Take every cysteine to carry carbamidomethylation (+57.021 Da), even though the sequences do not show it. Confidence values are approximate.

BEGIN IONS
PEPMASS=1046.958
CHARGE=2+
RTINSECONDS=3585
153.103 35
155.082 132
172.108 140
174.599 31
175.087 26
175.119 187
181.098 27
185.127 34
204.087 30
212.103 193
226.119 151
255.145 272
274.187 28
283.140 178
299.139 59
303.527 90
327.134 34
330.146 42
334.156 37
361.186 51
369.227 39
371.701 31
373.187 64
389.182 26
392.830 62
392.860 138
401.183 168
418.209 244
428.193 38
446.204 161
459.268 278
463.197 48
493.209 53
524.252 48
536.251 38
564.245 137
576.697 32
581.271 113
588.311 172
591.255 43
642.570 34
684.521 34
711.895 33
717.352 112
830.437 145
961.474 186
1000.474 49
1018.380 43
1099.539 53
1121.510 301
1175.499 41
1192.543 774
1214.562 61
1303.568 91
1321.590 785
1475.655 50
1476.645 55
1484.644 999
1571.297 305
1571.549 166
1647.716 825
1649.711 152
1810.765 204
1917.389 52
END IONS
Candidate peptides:
1) GPGAYYYEACMLEEGQVR	very strong, 99%
Mods: only the fixed ones; Formula: C91H133N23O30S2; Theoretical neutral mass: 2091.9030 Da; Explained intensity: 71%; Bonds covered: 15 of 17; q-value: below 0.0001; Observed mass: 2091.901 Da; Residues the ladder does not order: G1-P2, G15-Q16
Assigned peaks:
- 175.119: y1
- 274.187: y2
- 459.268: y4
- 588.311: y5
- 717.352: y6
- 830.437: y7
- 961.474: y8
- 1121.510: y9
- 1192.543: y10
- 1321.590: y11
- 1484.644: y12
- 1647.716: y13
- 1810.765: y14
- 155.082: b2
- 212.103: b3
- 283.140: b4
- 446.204: b5
- 1303.568: y11-H2O
- 428.193: b5-H2O
- 591.255: b6-H2O
- 255.145: a4
- 418.209: a5
- 226.119: PGA internal
- 299.139: YY-CO internal
- 327.134: YY internal
- 389.182: PGAY internal

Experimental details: Sample species: Schistosoma mansoni. Recorded for this sample: material: esophageal fragment; time: adult, 45 days after mouse infection. Digestion of the proteins employed trypsin.